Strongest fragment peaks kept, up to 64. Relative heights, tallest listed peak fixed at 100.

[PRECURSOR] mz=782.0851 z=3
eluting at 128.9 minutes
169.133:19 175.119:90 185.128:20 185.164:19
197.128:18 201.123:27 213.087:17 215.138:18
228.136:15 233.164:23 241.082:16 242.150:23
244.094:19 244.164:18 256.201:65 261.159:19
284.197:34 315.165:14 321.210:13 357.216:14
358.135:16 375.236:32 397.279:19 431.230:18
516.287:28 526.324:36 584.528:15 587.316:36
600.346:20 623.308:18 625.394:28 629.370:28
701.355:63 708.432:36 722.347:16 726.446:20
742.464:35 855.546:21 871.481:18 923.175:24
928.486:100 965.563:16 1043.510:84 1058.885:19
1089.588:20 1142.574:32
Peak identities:
- y1, 175.119
- y3, 375.236
- y5, 587.316
- y6, 701.355
- y9, 928.486
- y10, 1043.510
- y11, 1142.574
- b2, 284.197
- b3, 397.279
- b4, 526.324
- b5, 625.394
- b6, 726.446
- b9, 1089.588
- b6-H2O, 708.432
- b7-H2O, 871.481
- a2, 256.201
- AI internal, 185.128
- VT internal, 201.123
- PD internal, 213.087
- IN internal, 228.136
Leading candidate: (cam)-LLLEVTYEAIVDGGINPDSLR
Certainty: moderate, 70%
Alternatives: another sequence or form - very low, 30%

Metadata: The sample analysed here came from Homo sapiens. The sample was digested using trypsin. Tandem mass spectra were obtained on Q Exactive by means of HCD fragmentation.